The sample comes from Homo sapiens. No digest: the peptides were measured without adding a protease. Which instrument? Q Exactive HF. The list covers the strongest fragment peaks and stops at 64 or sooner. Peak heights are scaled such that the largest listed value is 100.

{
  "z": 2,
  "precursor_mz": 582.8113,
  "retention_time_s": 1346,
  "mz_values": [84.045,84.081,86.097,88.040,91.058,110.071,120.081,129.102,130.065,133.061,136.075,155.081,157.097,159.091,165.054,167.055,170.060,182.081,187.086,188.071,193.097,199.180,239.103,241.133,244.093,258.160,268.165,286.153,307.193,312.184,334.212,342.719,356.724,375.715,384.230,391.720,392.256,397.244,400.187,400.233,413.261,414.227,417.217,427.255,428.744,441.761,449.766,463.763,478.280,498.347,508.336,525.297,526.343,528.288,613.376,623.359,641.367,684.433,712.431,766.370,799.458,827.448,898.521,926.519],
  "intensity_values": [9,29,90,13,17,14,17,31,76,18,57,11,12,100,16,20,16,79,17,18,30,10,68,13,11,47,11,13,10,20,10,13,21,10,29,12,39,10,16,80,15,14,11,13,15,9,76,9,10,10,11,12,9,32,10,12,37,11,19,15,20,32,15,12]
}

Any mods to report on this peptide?
Nope.

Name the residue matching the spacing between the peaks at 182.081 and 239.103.
That is a gap of 57.022, so it matches glycine (G) (residue mass 57.021).

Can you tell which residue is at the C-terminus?
Tyrosine (Y)

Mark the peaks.
182.08: y1 +Y, 239.10: y2 +G, 525.30: y8²⁺, 244.09: b2 +DQ, 528.29: b4 +RK, 641.37: b5 +L, 827.45: b6 +W, 414.23: b6²⁺, 926.52: b7 +V, 463.76: b7²⁺, 623.36: b5-H2O, 312.18: b5-H2O²⁺, 88.04: a1, 613.38: a5, 799.46: a6, 898.52: a7, 413.26: internal QRK, 526.34: internal QRKL, 84.05: immonium Q-NH3, 84.08: immonium K-NH3, 86.10: immonium L/I, 136.08: immonium Y, 159.09: immonium W

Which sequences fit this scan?
DQRKLWVGY
Assignment confidence: almost certain, 99%

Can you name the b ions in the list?
b2, b4, b5, b6 and b7.

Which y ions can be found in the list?
y1, y2 and y8.

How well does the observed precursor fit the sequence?
The expected m/z is 582.8116, making the error -0.6 ppm.